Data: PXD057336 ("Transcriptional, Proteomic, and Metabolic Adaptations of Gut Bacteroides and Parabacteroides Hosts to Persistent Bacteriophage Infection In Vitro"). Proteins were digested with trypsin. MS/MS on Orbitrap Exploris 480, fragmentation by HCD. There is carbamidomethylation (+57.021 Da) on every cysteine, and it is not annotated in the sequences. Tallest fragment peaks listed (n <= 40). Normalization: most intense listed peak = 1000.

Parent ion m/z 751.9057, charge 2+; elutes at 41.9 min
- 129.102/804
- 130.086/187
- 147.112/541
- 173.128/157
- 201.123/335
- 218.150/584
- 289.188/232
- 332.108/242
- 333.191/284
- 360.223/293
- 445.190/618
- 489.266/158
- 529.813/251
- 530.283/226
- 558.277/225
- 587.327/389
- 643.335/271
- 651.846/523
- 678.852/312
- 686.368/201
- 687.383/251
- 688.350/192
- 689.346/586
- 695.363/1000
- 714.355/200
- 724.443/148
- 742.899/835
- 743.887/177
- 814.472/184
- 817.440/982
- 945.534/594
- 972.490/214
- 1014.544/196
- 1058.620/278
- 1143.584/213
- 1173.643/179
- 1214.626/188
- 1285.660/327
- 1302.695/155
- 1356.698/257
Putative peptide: ISEDLKKAEEAAAK
Confidence: high
Calculated mass: 1501.7988 Da
Intensity explained: 90%
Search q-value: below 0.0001
Observed mass: 1501.797 Da
Stretches of unproven order: A8-E9
Labelled peaks:
- y13++, 695.363
- y8, 817.440
- prec-H2O++, 742.899
- y1-H2O, 129.102
- b4, 445.190
- y9, 945.534
- y7, 689.346
- y2, 218.150
- y1, 147.112
- y12++, 651.846
- y11++, 587.327
- b2, 201.123
- b12, 1285.660
- b13++, 678.852
- y4, 360.223
- y10, 1058.620
- b12++, 643.335
- b13, 1356.698
- y10++, 529.813
- internal-SED, 332.108
- y3, 289.188
- a5, 530.283
- b5, 558.277
- b10, 1143.584
- b6, 686.368
- b9, 1014.544
- b11, 1214.626
- y1-NH3, 130.086
- b7, 814.472
- y11, 1173.643
- y5, 489.266
- a2, 173.128
- y12, 1302.695